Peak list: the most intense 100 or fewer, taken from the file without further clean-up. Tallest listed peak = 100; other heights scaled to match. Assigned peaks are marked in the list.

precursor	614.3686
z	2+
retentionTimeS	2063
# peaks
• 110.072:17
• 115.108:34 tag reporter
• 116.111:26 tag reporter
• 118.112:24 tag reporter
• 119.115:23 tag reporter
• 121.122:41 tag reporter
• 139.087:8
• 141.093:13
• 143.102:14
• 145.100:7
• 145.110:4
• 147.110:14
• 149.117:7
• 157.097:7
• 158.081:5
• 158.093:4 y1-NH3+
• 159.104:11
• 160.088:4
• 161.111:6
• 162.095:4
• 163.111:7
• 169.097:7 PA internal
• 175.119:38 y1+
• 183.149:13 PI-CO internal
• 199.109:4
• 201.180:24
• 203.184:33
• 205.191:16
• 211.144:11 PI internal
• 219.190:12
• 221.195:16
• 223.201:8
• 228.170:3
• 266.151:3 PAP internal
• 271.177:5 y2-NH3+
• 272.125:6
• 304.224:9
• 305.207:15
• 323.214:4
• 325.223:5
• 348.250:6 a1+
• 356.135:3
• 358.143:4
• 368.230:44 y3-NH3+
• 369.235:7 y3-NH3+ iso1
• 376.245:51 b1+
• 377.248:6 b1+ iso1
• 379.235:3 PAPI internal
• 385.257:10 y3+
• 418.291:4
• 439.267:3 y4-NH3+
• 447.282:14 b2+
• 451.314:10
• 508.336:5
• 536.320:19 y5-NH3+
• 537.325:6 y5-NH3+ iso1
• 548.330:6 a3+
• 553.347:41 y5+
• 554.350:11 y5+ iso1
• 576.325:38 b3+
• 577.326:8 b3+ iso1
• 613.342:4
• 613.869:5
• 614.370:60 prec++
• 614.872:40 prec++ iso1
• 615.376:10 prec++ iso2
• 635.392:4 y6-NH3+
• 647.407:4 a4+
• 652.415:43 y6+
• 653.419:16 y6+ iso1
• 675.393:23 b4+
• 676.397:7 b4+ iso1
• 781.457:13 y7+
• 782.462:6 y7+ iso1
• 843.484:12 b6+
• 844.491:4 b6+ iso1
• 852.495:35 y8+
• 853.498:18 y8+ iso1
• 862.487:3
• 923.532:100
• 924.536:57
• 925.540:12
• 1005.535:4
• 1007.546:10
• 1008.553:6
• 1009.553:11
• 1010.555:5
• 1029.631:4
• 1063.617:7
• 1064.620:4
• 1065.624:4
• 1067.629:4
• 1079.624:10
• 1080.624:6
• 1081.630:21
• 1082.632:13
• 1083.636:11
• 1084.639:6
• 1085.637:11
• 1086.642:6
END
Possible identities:
* [iTRAQ8plex]-AAEVPAPIR (confident, 99%)
PTMs: an iTRAQ 8-plex tag on the N-terminus; Calculated monoisotopic mass: 1226.7290 Da; Share of listed intensity explained: 56%; Bond coverage: 6 of 8

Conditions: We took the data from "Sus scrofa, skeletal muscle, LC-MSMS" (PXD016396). The analysed material came from Sus scrofa domesticus. Sample conditions: run type: fraction series; strain: Duroc x Landrace x Large White crossbred; material: longissimus dorsi skeletal muscle; multiplexed diets: control (1.31% lysine), lysine deficiency (0.83% lysine), lysine rescue, pooled reference; fraction: 14. Proteins were subjected to digestion with trypsin. How were the spectra acquired? On Orbitrap Fusion, using HCD.